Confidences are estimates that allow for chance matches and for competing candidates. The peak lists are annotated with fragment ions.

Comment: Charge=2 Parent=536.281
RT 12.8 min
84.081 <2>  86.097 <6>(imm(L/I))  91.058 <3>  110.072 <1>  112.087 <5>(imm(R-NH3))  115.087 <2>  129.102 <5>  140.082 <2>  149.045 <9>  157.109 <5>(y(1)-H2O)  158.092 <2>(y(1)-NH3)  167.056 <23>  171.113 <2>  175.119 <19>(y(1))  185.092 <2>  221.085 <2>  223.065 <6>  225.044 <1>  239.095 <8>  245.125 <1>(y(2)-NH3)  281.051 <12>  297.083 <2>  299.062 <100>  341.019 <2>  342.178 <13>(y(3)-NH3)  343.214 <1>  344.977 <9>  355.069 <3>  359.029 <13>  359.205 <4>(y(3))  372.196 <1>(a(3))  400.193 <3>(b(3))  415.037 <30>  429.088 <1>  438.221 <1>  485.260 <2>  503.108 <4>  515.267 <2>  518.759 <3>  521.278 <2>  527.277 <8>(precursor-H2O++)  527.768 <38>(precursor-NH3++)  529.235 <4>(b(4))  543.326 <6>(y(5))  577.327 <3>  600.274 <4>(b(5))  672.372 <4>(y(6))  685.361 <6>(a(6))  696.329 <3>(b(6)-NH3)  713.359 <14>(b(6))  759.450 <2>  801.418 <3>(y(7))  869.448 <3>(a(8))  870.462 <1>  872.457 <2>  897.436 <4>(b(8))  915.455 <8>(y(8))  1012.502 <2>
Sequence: RNEEALPSR
Probability: 99%
PTMs: none
Elemental formula: C43H74N16O16
Theoretical neutral mass: 1070.5469 Da
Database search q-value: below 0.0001
From protein: Adenosine deaminase (FRAAL1027, Q0RRX3)
Residues: 45-53
Observed mass: 1070.547 Da
Order not fixed by the main ion series: P7-S8

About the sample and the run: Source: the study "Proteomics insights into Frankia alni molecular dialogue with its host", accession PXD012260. Sample origin: Frankia alni ACN14a. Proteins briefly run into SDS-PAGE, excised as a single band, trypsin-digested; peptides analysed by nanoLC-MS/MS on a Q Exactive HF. Experimental condition: strain: ACN14a. The digest was prepared with trypsin.